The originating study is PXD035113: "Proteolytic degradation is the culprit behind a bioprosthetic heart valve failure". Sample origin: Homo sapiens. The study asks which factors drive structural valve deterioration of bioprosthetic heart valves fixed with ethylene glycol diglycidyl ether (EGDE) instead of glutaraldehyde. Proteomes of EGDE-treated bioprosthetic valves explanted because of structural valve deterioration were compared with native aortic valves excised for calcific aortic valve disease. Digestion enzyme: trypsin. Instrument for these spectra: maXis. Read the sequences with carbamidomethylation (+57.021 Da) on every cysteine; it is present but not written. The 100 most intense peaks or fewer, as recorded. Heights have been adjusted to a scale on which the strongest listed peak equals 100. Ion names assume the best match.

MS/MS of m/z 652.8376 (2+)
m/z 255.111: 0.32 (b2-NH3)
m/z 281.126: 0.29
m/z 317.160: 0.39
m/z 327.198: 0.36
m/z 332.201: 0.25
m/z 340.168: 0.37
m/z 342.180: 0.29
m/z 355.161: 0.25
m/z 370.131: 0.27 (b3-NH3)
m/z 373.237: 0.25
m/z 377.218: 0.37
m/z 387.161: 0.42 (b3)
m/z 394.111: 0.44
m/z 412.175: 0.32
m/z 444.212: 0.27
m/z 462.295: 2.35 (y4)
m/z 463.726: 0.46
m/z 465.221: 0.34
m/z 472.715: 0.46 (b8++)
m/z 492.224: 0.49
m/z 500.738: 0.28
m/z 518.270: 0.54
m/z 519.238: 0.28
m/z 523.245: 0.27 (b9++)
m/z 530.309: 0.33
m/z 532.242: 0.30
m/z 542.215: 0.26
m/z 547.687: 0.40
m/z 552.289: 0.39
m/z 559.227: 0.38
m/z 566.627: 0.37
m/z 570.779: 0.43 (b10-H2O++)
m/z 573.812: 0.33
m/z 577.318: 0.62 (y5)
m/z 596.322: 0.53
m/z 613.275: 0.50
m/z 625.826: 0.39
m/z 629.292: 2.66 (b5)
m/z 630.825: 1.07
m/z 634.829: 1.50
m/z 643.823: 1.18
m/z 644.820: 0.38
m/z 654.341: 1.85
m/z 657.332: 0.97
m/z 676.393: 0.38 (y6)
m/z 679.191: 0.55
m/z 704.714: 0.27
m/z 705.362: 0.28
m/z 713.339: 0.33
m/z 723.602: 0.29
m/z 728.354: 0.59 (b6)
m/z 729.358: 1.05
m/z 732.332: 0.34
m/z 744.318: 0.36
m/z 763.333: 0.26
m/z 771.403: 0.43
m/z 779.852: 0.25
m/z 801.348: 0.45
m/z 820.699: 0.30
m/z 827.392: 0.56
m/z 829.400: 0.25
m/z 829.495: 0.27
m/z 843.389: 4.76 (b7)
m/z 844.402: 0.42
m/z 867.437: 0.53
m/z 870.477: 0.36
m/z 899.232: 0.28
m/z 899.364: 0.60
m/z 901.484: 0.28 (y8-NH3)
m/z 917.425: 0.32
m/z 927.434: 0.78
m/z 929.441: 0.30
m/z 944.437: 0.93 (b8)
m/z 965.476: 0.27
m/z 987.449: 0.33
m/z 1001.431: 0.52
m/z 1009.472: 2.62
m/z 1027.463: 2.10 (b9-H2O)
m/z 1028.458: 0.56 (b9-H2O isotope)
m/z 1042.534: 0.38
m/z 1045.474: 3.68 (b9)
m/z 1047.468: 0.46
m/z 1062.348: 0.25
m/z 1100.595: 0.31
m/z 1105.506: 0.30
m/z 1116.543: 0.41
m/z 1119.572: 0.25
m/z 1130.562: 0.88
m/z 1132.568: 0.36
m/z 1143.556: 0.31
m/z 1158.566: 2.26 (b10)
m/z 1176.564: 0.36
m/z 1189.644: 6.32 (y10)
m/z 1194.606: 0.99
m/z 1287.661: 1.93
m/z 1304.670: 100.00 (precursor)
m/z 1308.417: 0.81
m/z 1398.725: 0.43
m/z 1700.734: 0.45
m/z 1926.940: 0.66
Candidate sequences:
- DRDLEVDTTLK [99%]
Modified residues: none; Molecular formula: C54H93N15O22; Calculated monoisotopic mass: 1303.6620 Da; Error: -1.0 ppm; Intensity explained: 76%; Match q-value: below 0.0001; From protein: Collagen alpha-1(I) chain (COL1A1, P02452); Taxon: Homo sapiens; Residues the ladder does not order: R2-D3, L4-E5